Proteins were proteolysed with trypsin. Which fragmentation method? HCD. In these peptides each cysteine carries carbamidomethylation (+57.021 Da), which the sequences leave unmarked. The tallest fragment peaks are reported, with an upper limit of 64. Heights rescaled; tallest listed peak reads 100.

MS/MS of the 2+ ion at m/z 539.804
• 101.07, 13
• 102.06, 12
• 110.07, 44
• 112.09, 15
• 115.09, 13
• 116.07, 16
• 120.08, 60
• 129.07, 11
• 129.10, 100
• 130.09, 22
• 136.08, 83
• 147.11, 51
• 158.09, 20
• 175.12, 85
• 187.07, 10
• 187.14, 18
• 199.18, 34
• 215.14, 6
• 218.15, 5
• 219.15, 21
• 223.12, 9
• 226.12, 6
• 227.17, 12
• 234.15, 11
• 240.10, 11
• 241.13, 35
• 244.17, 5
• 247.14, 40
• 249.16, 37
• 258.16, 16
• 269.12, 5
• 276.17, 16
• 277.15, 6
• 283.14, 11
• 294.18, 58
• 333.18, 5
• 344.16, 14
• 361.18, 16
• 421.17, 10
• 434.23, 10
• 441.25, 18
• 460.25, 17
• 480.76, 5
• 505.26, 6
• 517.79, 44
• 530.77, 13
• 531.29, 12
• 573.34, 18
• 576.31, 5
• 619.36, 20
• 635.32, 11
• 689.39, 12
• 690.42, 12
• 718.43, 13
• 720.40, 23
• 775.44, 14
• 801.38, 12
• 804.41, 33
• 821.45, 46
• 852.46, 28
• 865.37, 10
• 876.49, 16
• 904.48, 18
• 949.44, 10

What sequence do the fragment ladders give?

The precursor m/z of 539.804 at charge 2+ translates to a neutral mass of 1077.593 Da.

From the C-terminus, the y series, with water plus one proton (19.018) as its origin:
y1 175.12: +156.10 = R
y? 361.18: +186.06 = a gap, perhaps W, or A + D, or E + G
y? 460.25: +99.07 = V
y? 573.34: +113.09 = L/I
y? 720.40: +147.06 = F
y? 821.45: +101.05 = T
Step from the final y ion to the whole peptide (MH+): 257.15 = a gap, perhaps E + K, or R + T

b-ion series, N-terminus onward, starting at 1.007 (a proton):
b2 258.16: +257.15 = a gap, perhaps E + K, or R + T
b? 619.36: +361.20 = a stretch of undetermined residues
b? 718.43: +99.07 = V
b? 775.44: +57.01 = G
b? 904.48: +129.04 = E
MH+ less water exceeds the last b ion by 156.11, corresponding to R

From these steps alone: [gap 257.15]TFLVGER. Any L could be I.

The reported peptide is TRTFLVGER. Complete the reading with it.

257.15: TR, 257.149 by calculation
Whole peptide: calculated 1077.593 Da, measured 1077.593.

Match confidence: 99%
Peak labels: 102.06: imm E; 112.09: imm R-NH3; 120.08: imm F; 158.09: y1-NH3+; 175.12: y1+; 241.13: b2-NH3+; 258.16: b2+; 344.16: y3-NH3+; 361.18: y3+; 460.25: y4+; 480.76: y8-NH3++; 531.29: parent-NH3++; 573.34: y5+; 619.36: b5+; 690.42: a6+; 718.43: b6+; 720.40: y6+; 775.44: b7+; 821.45: y7+; 876.49: a8+; 904.48: b8+
Apparently also in the isolation window: YLAEVATGEK (2+), giving 147.11: y1+; 277.15: b2+; 333.18: y3+; 434.23: y4+; 505.26: y5+; 804.41: y8+